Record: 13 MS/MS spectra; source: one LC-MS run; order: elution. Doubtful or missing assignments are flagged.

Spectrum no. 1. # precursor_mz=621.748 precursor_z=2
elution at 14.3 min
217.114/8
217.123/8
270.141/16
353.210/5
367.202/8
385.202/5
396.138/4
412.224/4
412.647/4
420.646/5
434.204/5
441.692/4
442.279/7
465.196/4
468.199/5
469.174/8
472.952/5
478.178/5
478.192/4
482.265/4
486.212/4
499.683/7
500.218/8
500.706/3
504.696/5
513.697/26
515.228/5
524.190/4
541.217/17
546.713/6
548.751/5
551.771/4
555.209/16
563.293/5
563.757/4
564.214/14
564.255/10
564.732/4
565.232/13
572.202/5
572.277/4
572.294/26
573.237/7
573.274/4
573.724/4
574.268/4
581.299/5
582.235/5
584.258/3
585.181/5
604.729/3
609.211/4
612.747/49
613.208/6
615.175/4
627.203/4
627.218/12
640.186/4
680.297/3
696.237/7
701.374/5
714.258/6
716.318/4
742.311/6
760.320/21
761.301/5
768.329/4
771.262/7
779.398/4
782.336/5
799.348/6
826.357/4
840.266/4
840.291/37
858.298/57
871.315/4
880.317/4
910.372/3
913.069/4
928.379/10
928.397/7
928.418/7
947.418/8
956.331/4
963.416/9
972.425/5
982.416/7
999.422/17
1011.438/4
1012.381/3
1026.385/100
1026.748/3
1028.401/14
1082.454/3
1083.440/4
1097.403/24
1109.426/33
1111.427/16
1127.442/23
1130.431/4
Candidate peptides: {"RSS[Phospho]DTSGSPATP": 0.40, "RS[Phospho]SDTSGSPATP": 0.30, "RSSDT[Phospho]SGSPATP": 0.20, "RSSDTS[Phospho]GSPATP": 0.05}
Peak labels (top candidate): {"y4": 385.202, "b5": 627.218, "b6": 714.258, "b7": 771.262, "b8": 858.298, "b9++": 478.178, "b10": 1026.385, "b10++": 513.697, "b11": 1127.442, "b11++": 564.214, "y3-H2O": 270.141, "y4-H2O": 367.202, "b5-H2O": 609.211, "b6-H2O": 696.237, "b8-H3PO4": 760.320, "b8-H2O": 840.291, "b8-H2O++": 420.646, "b9-H2O++": 469.174, "b10-H3PO4": 928.418, "b10-H2O++": 504.696, "b11-H2O": 1109.426, "b11-H3PO4++": 515.228, "b11-H2O++": 555.209, "precursor-H2O++": 612.747}

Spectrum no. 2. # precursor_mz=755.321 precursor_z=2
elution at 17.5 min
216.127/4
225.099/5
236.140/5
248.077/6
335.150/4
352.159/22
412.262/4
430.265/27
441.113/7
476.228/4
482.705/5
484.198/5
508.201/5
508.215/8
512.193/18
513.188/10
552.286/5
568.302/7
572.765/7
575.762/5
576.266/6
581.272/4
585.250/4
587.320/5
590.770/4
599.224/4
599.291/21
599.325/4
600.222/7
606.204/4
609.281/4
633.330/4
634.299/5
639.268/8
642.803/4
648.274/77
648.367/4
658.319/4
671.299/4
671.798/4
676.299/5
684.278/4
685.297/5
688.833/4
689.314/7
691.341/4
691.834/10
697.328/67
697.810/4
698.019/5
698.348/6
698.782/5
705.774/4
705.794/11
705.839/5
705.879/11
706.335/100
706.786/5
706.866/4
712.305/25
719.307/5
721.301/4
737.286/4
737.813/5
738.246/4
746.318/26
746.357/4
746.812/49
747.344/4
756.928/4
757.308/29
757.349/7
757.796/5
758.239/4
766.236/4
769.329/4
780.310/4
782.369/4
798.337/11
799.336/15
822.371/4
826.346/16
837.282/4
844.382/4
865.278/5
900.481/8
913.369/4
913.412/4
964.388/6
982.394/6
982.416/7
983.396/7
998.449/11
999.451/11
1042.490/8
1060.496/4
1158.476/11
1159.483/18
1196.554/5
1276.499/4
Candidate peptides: {"VDHC[Carbamidomethyl]SLNSS[Phospho]PVSK": 0.90, "VDHC[Carbamidomethyl]SLNS[Phospho]SPVSK": 0.05}
Explained intensity: 50% | Termini: one end was not made by the enzyme | Order not fixed by the main ion series: P10-V11, S12-K13
Peak labels (top candidate): {"y4": 430.265, "y7": 798.337, "y9": 998.449, "y10": 1158.476, "y11++": 648.274, "y12++": 705.794, "b3": 352.159, "b4": 512.193, "b5": 599.224, "b6": 712.305, "b7": 826.346, "b8": 913.369, "b11": 1276.499, "y9-H3PO4": 900.481, "y10-H3PO4": 1060.496, "y11-H3PO4++": 599.291, "y11-H2O++": 639.268, "b9-H3PO4": 982.394, "a4": 484.198, "precursor-H3PO4++": 706.335, "precursor-H2O++": 746.318, "precursor-NH3++": 746.812, "b9-H3PO4 iso1": 983.396, "y9 iso1": 999.451}

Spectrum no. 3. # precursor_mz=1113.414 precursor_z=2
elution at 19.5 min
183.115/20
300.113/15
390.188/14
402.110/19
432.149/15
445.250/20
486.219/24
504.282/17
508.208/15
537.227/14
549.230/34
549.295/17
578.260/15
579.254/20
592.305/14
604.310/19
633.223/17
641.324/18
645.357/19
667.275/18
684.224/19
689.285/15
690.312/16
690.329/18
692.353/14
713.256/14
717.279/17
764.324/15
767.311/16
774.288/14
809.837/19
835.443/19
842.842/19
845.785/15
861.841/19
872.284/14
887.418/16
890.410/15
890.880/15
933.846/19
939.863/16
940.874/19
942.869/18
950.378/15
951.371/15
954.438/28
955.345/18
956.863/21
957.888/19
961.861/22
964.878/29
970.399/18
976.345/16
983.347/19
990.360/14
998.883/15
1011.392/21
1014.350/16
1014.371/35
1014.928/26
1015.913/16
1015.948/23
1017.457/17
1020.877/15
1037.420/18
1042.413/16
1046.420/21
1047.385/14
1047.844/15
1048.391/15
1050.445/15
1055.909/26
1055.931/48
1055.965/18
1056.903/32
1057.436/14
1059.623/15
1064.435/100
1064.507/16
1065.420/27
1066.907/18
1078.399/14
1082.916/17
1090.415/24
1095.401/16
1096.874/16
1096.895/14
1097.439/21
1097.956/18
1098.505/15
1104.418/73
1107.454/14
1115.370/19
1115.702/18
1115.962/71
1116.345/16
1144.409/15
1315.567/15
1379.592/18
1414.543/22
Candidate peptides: {"AQSNGSGNGS[Phospho]DSEM[Oxidation]DTSSLER picked at isotope +1": 0.15, "AQSNGSGNGSDS[Phospho]EM[Oxidation]DTSSLER picked at isotope +1": 0.15}
Peak labels (top candidate): {"y4": 504.282, "y6": 692.353, "y8": 954.438, "precursor-NH3++": 1104.418}

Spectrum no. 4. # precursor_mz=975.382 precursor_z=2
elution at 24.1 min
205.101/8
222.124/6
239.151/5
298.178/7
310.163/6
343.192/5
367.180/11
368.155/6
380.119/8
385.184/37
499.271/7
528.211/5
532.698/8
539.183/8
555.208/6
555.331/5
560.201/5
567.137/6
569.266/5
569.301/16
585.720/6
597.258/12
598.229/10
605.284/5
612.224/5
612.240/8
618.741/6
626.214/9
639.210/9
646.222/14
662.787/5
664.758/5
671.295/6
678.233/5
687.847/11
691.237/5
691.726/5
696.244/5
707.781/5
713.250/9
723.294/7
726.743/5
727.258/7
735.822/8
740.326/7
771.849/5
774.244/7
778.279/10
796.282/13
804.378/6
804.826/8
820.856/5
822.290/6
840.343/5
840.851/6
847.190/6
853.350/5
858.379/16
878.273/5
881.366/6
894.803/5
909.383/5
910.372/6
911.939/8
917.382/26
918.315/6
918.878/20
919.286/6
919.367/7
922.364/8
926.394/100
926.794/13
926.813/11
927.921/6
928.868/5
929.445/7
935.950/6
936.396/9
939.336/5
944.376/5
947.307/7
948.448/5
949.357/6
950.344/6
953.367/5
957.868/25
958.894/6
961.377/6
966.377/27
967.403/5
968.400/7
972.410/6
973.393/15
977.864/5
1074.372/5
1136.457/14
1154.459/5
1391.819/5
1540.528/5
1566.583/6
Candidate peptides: {"KQS[Phospho]DSSTYDC[Carbamidomethyl]EAITQH": 0.85, "KQSDS[Phospho]STYDC[Carbamidomethyl]EAITQH": 0.10}
Explained intensity: 33% | Termini: one end was not made by the enzyme | Order not fixed by the main ion series: K1-D4, C10-E11, T14-H16
Peak labels (top candidate): {"y3": 385.184, "y5": 569.301, "y7": 858.379, "y8": 973.393, "y9": 1136.457, "y11++": 662.787, "b4": 539.183, "b5": 626.214, "b6": 713.250, "b11++": 691.237, "b12++": 726.743, "y3-NH3": 368.155, "b2-H2O": 239.151, "b7-H2O": 796.282, "b9-H2O": 1074.372, "b10-H3PO4": 1154.459, "precursor-H3PO4++": 926.394, "precursor-H2O++": 966.377}

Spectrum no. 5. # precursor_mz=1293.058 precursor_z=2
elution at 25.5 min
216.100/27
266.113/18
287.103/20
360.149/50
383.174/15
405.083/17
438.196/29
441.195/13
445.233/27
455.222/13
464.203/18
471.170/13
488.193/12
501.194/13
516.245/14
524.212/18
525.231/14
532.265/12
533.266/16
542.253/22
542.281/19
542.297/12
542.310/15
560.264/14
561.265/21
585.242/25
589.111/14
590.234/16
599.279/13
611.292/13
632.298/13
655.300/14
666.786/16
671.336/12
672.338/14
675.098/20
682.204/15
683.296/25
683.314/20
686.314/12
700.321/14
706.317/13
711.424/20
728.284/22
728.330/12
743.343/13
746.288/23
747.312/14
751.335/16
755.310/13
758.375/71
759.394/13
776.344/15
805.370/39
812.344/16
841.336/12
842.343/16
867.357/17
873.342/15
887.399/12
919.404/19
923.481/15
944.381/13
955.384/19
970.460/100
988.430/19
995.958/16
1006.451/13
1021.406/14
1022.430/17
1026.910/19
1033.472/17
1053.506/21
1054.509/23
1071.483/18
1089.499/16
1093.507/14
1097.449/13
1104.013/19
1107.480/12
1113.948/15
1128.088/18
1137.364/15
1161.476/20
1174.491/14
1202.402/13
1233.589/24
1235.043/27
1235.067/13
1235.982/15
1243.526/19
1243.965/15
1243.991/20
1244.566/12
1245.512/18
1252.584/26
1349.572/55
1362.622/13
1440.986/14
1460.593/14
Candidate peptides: {"TNSGISSASGGSTEPTT[Phospho]PDSERPAQA": 0.85, "TNSGISSASGGSTEPT[Phospho]TPDSERPAQA": 0.10}
Explained intensity: 30% | Termini: one end was not made by the enzyme | Order not fixed by the main ion series: T1-N2, S3-G4, I5-S6, S7-S9, P15-T17, P18-D19, R22-A26
Peak labels (top candidate): {"y5": 542.310, "y6": 671.336, "y7": 758.375, "y9": 970.460, "y12": 1349.572, "b2": 216.100, "b4": 360.149, "b6": 560.264, "b9": 805.370, "b11": 919.404, "b12": 1006.451, "b13": 1107.480, "y10-H3PO4": 1053.506, "y13-H2O": 1460.593, "b5-H2O": 455.222, "b6-H2O": 542.253, "b8-H2O": 700.321, "b12-H2O": 988.430, "b13-H2O": 1089.499, "y10-H3PO4 iso1": 1054.509}

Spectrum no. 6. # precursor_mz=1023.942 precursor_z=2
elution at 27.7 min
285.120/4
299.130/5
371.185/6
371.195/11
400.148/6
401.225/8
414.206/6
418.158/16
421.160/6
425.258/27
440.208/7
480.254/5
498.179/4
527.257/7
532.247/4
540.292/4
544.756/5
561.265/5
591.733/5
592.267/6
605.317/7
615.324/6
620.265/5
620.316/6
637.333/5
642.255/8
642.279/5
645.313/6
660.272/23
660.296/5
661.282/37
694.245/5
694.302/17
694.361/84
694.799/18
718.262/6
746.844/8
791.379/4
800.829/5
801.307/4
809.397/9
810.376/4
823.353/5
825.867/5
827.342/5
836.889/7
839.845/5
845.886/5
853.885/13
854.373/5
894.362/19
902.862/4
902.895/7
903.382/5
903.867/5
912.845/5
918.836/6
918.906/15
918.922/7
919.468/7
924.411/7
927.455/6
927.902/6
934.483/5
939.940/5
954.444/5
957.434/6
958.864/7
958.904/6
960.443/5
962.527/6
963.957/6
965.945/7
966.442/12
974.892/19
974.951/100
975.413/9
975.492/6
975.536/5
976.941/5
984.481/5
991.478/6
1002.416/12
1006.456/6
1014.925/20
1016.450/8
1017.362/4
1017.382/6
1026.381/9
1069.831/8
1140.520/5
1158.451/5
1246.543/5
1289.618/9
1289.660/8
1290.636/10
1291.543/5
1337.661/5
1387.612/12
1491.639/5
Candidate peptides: {"LEQSSDPSNS[Phospho]IDGPDHLR": 0.75, "LEQSSDPS[Phospho]NSIDGPDHLR": 0.20}
Peak labels (top candidate): {"y3": 425.258, "y4": 540.292, "y5": 637.333, "y6": 694.361, "y7": 809.397, "y12": 1387.612, "y12++": 694.302, "y16++": 902.862, "b3": 371.195, "b6": 660.272, "y5-NH3": 620.316, "y7-H2O": 791.379, "y9-H3PO4": 991.478, "y12-H3PO4": 1289.618, "y12-H3PO4++": 645.313, "y16-H3PO4++": 853.885, "y16-NH3++": 894.362, "y17-NH3++": 958.904, "b4-H2O": 440.208, "b6-H2O": 642.279, "b8-NH3": 827.342, "b11-H3PO4": 1140.520, "precursor-H3PO4++": 974.951, "precursor-H2O++": 1014.925, "int. QSSD": 418.158, "int. PSNS[Phospho]ID": 694.245, "y12++ iso1": 694.799}

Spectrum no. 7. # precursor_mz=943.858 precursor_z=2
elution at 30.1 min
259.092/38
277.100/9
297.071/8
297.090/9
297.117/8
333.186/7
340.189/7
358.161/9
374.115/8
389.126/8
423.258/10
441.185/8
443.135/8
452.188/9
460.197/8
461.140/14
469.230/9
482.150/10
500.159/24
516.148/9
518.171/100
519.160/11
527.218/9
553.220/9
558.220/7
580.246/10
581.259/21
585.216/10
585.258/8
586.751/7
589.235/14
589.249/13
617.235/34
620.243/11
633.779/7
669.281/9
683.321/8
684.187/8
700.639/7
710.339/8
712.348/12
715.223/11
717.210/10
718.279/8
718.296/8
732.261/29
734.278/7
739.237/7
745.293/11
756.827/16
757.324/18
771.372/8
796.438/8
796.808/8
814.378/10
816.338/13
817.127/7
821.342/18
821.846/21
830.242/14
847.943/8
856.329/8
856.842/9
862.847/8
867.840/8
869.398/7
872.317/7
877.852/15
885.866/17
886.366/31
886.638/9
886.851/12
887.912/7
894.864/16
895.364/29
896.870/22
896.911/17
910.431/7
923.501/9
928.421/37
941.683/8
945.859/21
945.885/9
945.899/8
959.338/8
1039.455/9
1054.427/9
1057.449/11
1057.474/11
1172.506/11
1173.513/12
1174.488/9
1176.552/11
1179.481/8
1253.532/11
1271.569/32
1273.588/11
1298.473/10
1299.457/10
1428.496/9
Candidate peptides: {"ESEDKPEIEDVGS[Phospho]DEE": 0.80}
Peak labels: {"y2": 277.100, "y6": 715.223, "y7": 830.242, "y11": 1298.473, "b5": 589.249, "b8": 928.421, "b9": 1057.474, "b10": 1172.506, "b10++": 586.751, "b11": 1271.569, "y2-H2O": 259.092, "y3-H2O": 374.115, "y5-H3PO4": 518.171, "y6-H3PO4": 617.235, "y7-H3PO4": 732.261, "b4-H2O": 443.135, "b6-NH3": 669.281, "b8-H2O": 910.431, "b9-H2O": 1039.455, "b11-H2O": 1253.532, "b14-H3PO4++": 756.827, "b14-H2O++": 796.808, "b15-H3PO4++": 821.342, "precursor-H3PO4++": 894.864, "int. PEI": 340.189, "int. IED": 358.161, "int. PEIE": 469.230, "b14-H3PO4++ iso1": 757.324, "b15-H3PO4++ iso1": 821.846, "precursor-H3PO4++ iso1": 895.364, "b10 iso1": 1173.513}

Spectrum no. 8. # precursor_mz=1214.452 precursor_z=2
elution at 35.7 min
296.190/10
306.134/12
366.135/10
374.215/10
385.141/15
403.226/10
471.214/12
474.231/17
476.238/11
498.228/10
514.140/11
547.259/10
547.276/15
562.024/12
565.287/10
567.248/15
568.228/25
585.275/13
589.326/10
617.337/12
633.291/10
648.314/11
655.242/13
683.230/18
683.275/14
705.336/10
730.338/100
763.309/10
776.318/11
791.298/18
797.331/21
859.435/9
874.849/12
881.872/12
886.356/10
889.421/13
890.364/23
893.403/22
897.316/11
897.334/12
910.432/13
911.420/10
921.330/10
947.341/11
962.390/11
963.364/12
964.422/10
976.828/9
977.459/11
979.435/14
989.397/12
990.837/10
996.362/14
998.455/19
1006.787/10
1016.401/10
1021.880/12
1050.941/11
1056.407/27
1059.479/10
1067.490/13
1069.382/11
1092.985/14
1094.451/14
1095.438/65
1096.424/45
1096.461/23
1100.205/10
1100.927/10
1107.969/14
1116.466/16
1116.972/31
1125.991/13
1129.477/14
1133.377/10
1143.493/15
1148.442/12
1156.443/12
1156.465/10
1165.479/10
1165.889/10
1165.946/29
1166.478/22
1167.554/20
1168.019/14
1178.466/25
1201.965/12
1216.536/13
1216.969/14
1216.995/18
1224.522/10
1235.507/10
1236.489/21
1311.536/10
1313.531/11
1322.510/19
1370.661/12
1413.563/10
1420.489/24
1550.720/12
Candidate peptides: {"S[Phospho]LSNSNPDISGT[Phospho]PTS[Phospho]PDDEVR": 0.45, "SLSNS[Phospho]NPDISGT[Phospho]PTS[Phospho]PDDEVR": 0.35, "SLS[Phospho]NSNPDISGT[Phospho]PTS[Phospho]PDDEVR": 0.15}
Peak labels (top candidate): {"y3": 403.226, "y5": 633.291, "y6": 730.338, "y7": 897.334, "y12": 1420.489, "b6": 683.230, "b10": 1095.438, "y10-H3PO4": 1178.466, "y12-H3PO4": 1322.510, "y18-H2O++": 1021.880, "b5-H3PO4": 471.214, "b8-H3PO4": 797.331, "b9-H3PO4": 910.432, "b12-H3PO4": 1235.507, "a6": 655.242, "precursor-H3PO4++": 1165.479}

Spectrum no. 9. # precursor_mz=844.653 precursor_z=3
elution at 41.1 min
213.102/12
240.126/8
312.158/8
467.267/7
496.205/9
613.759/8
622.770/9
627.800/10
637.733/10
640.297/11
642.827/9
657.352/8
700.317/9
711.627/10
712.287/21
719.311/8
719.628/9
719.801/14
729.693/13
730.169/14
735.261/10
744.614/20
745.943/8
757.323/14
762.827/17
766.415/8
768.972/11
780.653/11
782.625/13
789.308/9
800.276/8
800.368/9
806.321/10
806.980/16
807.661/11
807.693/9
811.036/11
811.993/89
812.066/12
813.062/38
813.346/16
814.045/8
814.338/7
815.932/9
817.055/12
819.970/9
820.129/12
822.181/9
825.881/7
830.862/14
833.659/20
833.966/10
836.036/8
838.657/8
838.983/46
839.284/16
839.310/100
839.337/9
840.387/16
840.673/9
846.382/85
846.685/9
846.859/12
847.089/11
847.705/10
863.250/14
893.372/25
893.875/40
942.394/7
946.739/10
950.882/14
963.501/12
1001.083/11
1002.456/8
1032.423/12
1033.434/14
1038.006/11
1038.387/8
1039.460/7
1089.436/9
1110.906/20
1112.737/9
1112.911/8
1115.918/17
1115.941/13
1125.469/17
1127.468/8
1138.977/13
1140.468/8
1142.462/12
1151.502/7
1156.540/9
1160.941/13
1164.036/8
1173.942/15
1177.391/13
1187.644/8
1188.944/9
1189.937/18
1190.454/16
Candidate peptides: {"WDS[Phospho]YDNFSGHRDDGMEEVVGH": 0.70, "WDSY[Phospho]DNFSGHRDDGMEEVVGH": 0.20}
Peak labels (top candidate): {"y2": 213.102, "y7": 800.368, "y13++": 719.311, "y14++": 762.827, "y16++": 893.372, "y17++": 950.882, "y18++": 1032.423, "y19++": 1115.918, "y20+++": 782.625, "b18++": 1110.906, "b20++": 1188.944, "y11-NH3++": 613.759, "y17-NH3++": 942.394, "b13-H3PO4++": 789.308, "precursor-H3PO4+++": 811.993, "precursor-H2O+++": 838.657, "precursor-NH3+++": 838.983, "precursor-NH3+++ iso1": 839.310, "y16++ iso1": 893.875}

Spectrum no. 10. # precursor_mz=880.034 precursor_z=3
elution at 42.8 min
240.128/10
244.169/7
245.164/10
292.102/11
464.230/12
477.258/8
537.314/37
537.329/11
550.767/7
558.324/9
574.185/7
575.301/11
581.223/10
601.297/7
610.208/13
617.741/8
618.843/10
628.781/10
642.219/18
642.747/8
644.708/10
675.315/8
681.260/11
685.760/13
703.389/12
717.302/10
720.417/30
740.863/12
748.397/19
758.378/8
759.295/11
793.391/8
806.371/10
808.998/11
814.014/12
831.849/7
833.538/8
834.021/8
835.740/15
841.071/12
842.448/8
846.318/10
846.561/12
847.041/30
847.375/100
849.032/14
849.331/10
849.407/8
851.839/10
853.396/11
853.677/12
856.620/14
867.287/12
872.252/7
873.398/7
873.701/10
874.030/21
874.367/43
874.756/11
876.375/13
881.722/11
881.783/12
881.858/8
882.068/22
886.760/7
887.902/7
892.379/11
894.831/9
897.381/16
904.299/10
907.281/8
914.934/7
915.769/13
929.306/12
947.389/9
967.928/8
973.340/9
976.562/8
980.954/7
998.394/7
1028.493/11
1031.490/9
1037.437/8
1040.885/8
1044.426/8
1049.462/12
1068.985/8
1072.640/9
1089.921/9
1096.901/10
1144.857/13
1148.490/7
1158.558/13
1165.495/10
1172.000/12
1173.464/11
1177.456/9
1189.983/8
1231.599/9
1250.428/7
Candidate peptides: {"VPSY[Phospho]DS[Phospho]FDSEDYPAALPNHKPK picked at isotope +1": 0.25, "VPS[Phospho]YDS[Phospho]FDSEDYPAALPNHKPK picked at isotope +1": 0.20, "VPSY[Phospho]DSFDS[Phospho]EDYPAALPNHKPK picked at isotope +1": 0.10, "VPS[Phospho]YDSFDS[Phospho]EDYPAALPNHKPK picked at isotope +1": 0.05}
Peak labels (top candidate): {"y2": 244.169, "y6": 720.417, "y10": 1072.640, "y16++": 914.934, "y19++": 1177.456, "b5": 642.219, "y6-NH3": 703.389, "y20-H3PO4++": 1172.000, "b8-H3PO4": 973.340, "b20-H3PO4++": 1148.490, "precursor-H3PO4+++": 847.041, "precursor-H2O+++": 873.701, "precursor-NH3+++": 874.030, "precursor-H3PO4+++ iso1": 847.375, "precursor-NH3+++ iso1": 874.367}

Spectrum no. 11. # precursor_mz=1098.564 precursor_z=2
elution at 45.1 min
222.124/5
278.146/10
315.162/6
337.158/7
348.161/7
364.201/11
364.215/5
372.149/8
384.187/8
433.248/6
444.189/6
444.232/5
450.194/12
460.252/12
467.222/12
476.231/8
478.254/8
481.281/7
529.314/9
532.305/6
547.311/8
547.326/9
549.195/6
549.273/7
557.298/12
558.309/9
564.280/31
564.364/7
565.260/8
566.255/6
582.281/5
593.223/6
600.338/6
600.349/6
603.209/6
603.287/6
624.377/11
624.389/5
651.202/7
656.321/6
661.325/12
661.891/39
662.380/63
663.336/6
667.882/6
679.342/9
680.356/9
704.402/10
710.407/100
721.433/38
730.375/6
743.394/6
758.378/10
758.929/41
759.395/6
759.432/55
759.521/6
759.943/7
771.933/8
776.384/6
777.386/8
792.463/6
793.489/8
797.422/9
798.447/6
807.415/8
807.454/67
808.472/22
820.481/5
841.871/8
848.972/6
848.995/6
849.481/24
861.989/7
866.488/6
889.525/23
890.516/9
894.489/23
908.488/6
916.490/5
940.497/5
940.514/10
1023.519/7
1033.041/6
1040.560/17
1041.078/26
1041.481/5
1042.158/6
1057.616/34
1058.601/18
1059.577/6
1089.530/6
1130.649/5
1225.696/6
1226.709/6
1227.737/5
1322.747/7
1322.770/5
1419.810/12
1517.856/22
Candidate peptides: {"SLNST[Phospho]PPPPPAPAPAPPPALAR": 0.75, "SLNS[Phospho]TPPPPPAPAPAPPPALAR": 0.15, "S[Phospho]LNSTPPPPPAPAPAPPPALAR": 0.05}
Peak labels (top candidate): {"y6": 624.377, "y7": 721.433, "y8": 792.463, "y9": 889.525, "y11": 1057.616, "y11++": 529.314, "y13": 1225.696, "y14": 1322.747, "y14++": 661.891, "y15": 1419.810, "y15++": 710.407, "y16++": 758.929, "y17++": 807.454, "b3": 315.162, "y7-NH3": 704.402, "y18-H3PO4++": 848.972, "b4-H2O": 384.187, "b6-H3PO4": 582.281, "b7-H3PO4": 679.342, "b8-H3PO4": 776.384, "int. PPPPA": 460.252, "y16++ iso1": 759.432, "y13 iso1": 1226.709}

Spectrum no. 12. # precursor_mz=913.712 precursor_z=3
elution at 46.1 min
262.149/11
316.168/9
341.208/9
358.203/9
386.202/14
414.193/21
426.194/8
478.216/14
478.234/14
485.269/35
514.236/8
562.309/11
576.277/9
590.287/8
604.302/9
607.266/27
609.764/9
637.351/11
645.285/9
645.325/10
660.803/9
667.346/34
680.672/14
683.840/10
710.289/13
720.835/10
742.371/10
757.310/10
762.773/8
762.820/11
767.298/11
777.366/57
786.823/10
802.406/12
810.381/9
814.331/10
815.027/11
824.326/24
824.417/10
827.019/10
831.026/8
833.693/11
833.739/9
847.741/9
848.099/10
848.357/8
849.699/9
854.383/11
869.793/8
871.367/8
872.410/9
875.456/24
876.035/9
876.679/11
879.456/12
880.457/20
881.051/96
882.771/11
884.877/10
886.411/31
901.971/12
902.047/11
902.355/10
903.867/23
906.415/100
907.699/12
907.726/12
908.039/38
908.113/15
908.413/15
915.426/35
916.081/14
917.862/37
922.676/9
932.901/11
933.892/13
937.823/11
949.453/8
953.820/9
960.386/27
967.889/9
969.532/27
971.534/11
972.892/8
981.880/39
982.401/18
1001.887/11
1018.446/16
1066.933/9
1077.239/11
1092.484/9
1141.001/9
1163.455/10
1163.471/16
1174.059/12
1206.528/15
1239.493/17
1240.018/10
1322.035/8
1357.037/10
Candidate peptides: {"PSTQPRPDS[Phospho]WGEDNWEGLETDSR": 0.90}
Explained intensity: 38% | Order not fixed by the main ion series: P1-Q4, P5-R6, P7-D13, G17-L18, T20-D21, S22-R23
Peak labels: {"y2": 262.149, "y4": 478.216, "y5": 607.266, "y7": 777.366, "y8": 906.415, "y9": 1092.484, "y10": 1206.528, "y19++": 1163.471, "b4": 414.193, "b6": 667.346, "b13++": 767.298, "b14++": 824.326, "b16++": 981.880, "b18++": 1066.933, "b21++": 1239.493, "b12-H3PO4++": 660.803, "b16-H3PO4++": 932.901, "b16-H2O++": 972.892, "b17-NH3++": 1001.887, "a4": 386.202, "precursor-H3PO4+++": 881.051, "precursor-H2O+++": 907.699, "precursor-NH3+++": 908.039}

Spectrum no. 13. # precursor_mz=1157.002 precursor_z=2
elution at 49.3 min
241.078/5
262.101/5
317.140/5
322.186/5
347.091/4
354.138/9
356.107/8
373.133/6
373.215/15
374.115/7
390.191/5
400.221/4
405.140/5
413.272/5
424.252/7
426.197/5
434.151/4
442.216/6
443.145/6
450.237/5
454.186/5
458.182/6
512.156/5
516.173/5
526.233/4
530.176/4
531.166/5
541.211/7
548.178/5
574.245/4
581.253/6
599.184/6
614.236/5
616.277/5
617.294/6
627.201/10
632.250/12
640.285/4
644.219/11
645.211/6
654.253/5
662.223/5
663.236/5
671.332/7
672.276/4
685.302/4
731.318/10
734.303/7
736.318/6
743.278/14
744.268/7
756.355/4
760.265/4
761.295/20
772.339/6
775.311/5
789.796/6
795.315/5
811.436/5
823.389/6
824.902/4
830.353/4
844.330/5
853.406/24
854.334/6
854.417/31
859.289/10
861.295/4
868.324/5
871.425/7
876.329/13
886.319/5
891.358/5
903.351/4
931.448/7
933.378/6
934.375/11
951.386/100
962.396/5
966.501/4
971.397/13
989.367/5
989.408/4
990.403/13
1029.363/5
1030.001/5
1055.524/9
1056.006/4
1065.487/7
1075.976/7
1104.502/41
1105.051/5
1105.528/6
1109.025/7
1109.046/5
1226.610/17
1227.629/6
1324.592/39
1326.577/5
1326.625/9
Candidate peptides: {"EEDSSNVDLPYIPAENS[Phospho]PTR": 0.99}
Explained intensity: 45% | Termini: one end was not made by the enzyme | Order not fixed by the main ion series: E1-D3, P10-I12, A14-E15, N16-S17, P18-R20
Peak labels: {"y3": 373.215, "y5": 654.253, "y7": 854.334, "y8": 951.386, "y11": 1324.592, "b3": 374.115, "b5": 548.178, "b6": 662.223, "b7": 761.295, "b8": 876.329, "b9": 989.408, "y7-H3PO4": 756.355, "y8-H3PO4": 853.406, "y8-H2O": 933.378, "y8-NH3": 934.375, "y9-H3PO4": 966.501, "y11-H3PO4": 1226.610, "b2-H2O": 241.078, "b3-H2O": 356.107, "b4-H2O": 443.145, "b5-H2O": 530.176, "b6-H2O": 644.219, "b6-NH3": 645.211, "b7-H2O": 743.278, "b7-NH3": 744.268, "b8-NH3": 859.289, "b9-H2O": 971.397, "int. PYIPAE": 671.332}

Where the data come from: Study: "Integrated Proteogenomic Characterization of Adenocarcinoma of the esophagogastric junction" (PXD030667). The sample was sourced from Homo sapiens. Tissue ground in liquid nitrogen, Triton X-100 lysis, TCA precipitation, trypsin digestion; IMAC phosphopeptide enrichment for phosphoproteome; nanoElute nanoLC on 25 cm C18 column, timsTOF Pro in PASEF mode. The proteins were cleaved with trypsin.